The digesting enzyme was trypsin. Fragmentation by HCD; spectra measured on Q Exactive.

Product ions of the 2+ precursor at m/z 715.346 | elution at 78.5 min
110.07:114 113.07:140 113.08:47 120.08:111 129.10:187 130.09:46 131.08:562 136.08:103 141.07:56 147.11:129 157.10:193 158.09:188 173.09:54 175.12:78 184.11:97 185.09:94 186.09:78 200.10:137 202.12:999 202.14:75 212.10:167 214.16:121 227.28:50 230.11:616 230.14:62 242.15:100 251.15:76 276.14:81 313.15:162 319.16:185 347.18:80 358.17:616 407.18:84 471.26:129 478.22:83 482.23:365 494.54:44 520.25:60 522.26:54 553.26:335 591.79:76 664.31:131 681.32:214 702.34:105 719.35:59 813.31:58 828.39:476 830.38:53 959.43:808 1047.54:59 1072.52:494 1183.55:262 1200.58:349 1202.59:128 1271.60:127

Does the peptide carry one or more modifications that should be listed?
Yes. To report: carbamidomethylation on the N-terminus.

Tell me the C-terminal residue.
Lysine, K.

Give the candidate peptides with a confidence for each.
[+57.0215]-TAQIMFQAYGDK [high, 85%] or other [very low, 15%]

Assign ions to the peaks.
* 202.12 = a2
* 959.43 = y8
* 358.17 = b3
* 230.11 = b2
* 131.08 = a1
* 1072.52 = y9
* 828.39 = y7
* 482.23 = y4
* 1200.58 = y10
* 553.26 = y5
* 1183.55 = y10-NH3
* 681.32 = y6
* 129.10 = y1-H2O
* 319.16 = y3
* 212.10 = b2-H2O
* 200.10 = AQ internal
* 471.26 = b4
* 147.11 = y1
* 1271.60 = y11
* 214.16 = QI-CO internal
* 120.08 = imm F
* 136.08 = imm Y
* 242.15 = QI internal
* 407.18 = MFQ internal
* 478.22 = MFQA internal
* 276.14 = FQ internal
* 347.18 = FQA internal
* 591.79 = y10-H2O^2+
* 130.09 = y1-NH3

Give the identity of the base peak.
m/z 202.12 = a2; the first 2 residues (TA), charge 1+, minus CO.

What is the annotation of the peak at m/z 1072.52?
m/z 1072.52 is labelled y9, which refers to the last 9 residues (IMFQAYGDK), charge 1+.

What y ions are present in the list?
y1, y3, y4, y5, y6, y7, y8, y9, y10 and y11.

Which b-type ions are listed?
b2, b3 and b4.